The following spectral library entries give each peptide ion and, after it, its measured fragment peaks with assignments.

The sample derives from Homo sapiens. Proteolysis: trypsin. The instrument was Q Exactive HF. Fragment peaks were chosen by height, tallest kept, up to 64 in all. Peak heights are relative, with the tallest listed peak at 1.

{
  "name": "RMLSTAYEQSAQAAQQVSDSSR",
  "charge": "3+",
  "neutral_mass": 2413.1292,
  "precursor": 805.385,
  "productMz": [110.072, 115.086, 120.081, 129.066, 129.102, 131.081, 136.076, 138.055, 147.113, 155.081, 159.076, 175.119, 198.088, 200.103, 226.118, 240.099, 258.107, 262.150, 271.138, 274.187, 287.133, 293.114, 349.184, 464.211, 476.731, 551.242, 575.272, 579.773, 584.280, 584.774, 589.305, 650.312, 660.351, 719.345, 761.348, 778.369, 787.422, 796.388, 823.415, 888.408, 889.402, 906.430, 924.462, 952.457, 977.466, 1031.474, 1048.506, 1050.495, 1052.513, 1080.520, 1149.512, 1159.538, 1167.540, 1168.528, 1176.566, 1210.589, 1238.595, 1247.605, 1248.579, 1334.646, 1335.609, 1366.658, 1367.617, 1508.720],
  "I": [0.22, 0.11, 0.19, 0.15, 0.30, 0.13, 0.90, 0.15, 0.10, 0.14, 0.17, 0.46, 0.16, 0.31, 0.10, 0.22, 0.12, 0.12, 0.13, 0.13, 0.10, 0.14, 0.43, 0.22, 0.16, 0.73, 0.38, 0.11, 0.25, 0.13, 0.11, 0.63, 0.79, 0.26, 0.19, 0.56, 0.25, 0.12, 0.94, 0.12, 0.22, 0.69, 0.20, 0.80, 1.00, 0.13, 0.79, 0.10, 0.10, 0.33, 0.13, 0.18, 0.23, 0.10, 0.44, 0.18, 0.38, 0.18, 0.10, 0.18, 0.11, 0.16, 0.11, 0.16],
  "ann": ["", "", "", "", "", "internal-SA-CO", "Y immonium", "", "", "", "internal-SA", "y1", "", "internal-AQ", "", "internal-EQ-H2O", "internal-EQ", "y2", "internal-AQA", "", "internal-QSA", "internal-YE", "y3", "y4", "b8++", "y5", "b10-H2O++", "y11-H2O++", "b10++", "", "", "y6", "b6", "b13++", "y7-NH3", "y7", "", "", "b7", "y8-H2O", "y8-NH3", "y8", "a8", "b8", "y9", "y10-NH3", "y10", "", "", "b9", "", "y11-NH3", "b10", "", "y11", "a11", "b11", "y12", "", "y13", "", "b12", "", "b14"]
}
Posterior probability: 0.99